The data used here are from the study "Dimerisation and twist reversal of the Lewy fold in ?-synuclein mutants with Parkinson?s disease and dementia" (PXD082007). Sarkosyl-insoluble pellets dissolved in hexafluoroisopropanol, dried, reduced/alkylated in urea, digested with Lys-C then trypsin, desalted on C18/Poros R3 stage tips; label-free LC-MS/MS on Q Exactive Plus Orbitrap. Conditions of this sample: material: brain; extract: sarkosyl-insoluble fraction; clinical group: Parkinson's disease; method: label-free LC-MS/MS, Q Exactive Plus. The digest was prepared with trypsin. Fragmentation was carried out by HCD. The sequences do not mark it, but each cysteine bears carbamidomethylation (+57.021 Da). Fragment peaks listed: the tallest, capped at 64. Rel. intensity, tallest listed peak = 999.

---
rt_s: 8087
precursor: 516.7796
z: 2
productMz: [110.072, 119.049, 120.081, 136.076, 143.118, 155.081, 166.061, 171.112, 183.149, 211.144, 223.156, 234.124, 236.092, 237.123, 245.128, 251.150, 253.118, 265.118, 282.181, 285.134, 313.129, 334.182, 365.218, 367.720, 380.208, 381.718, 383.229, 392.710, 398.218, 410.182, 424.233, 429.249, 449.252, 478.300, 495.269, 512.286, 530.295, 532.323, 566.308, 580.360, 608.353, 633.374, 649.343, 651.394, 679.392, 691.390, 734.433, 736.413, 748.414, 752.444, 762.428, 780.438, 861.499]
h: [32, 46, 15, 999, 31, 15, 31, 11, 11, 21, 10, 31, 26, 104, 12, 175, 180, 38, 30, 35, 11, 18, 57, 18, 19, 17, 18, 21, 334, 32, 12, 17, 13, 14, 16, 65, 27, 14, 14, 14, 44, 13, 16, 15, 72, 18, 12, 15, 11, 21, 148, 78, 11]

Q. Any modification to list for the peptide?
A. None to report.

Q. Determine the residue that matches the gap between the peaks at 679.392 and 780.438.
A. For a gap of 101.046, the match is threonine (T), with residue mass 101.048.

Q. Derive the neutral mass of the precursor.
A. Taking the proton mass 1.00728 off the m/z and then multiplying by 2 gives 1031.545 Da.

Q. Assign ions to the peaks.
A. 253.118 (y2 +YA) | 251.150 (b2 +IH) | 398.218 (b3 +F) | 495.269 (b4 +P) | 608.353 (b5 +L) | 679.392 (b6 +A) | 780.438 (b7 +T) | 380.208 (b3-H2O) | 762.428 (b7-H2O) | 381.718 (b7-H2O++) | 223.156 (a2) | 580.360 (a5) | 651.394 (a6) | 752.444 (a7) | 183.149 (int. PL-CO) | 211.144 (int. PL) | 237.123 (int. TY-CO) | 245.128 (int. FP) | 265.118 (int. TY) | 282.181 (int. PLA) | 285.134 (int. HF) | 383.229 (int. PLAT) | 429.249 (int. FPLA) | 110.072 (H immonium) | 120.081 (F immonium) | 136.076 (Y immonium)

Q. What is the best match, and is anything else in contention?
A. IHFPLATYA
Reliability: 99%
Other contenders: -

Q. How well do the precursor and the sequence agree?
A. Theoretical m/z 516.7793; mass error +0.6 ppm.

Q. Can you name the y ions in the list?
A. y2.